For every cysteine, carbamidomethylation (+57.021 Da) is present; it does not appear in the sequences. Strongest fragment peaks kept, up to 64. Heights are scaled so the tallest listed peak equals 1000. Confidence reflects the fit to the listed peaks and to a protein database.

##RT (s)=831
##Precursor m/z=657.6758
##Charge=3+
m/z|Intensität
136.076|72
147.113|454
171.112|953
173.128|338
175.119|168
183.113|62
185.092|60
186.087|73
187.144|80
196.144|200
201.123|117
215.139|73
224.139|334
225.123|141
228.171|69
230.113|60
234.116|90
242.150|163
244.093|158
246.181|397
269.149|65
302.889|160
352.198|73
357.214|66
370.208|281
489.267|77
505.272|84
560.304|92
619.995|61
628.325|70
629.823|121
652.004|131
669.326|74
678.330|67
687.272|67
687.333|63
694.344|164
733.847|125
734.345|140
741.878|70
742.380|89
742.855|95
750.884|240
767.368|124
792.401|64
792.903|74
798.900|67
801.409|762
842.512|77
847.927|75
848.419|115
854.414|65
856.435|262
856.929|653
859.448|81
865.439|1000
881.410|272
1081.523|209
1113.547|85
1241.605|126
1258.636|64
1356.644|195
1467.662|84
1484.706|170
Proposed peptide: AK[Acetyl]QTLENERGELANEVK
Posterior probability: 0.60
Other candidates: [Acetyl]-AKQTLENERGELANEVK [0.40]
Organism: Mus musculus
Matched peaks for the leading candidate: y1 (147.113); y2 (246.181); y4 (489.267); y5 (560.304); y8 (859.448); y11 (1258.636); y11^2 (629.823); y12^2 (694.344); y13^2 (750.884); y14^2 (801.409); y15^2 (865.439); b2 (242.150); b3 (370.208); b13^2 (741.878); b14^2 (798.900); y2-H2O (228.171); y3-H2O (357.214); y11-NH3 (1241.605); y14-H2O^2 (792.401); y14-NH3^2 (792.903); y15-H2O^2 (856.435); y15-NH3^2 (856.929); b2-H2O (224.139); b2-NH3 (225.123); b3-H2O (352.198); b15-H2O^2 (854.414); precursor-NH3^3 (652.004); int. AN (186.087); int. TL-CO (187.144); int. TL (215.139); int. QT (230.113); int. EN (244.093); b13^2 isotope (742.380)

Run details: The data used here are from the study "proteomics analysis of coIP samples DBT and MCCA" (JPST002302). In terms of species, the sample is from Mus musculus. Recorded for this sample: treatment: IgG control pull-down. Proteolysis: trypsin. MS/MS on Q Exactive, fragmentation by HCD.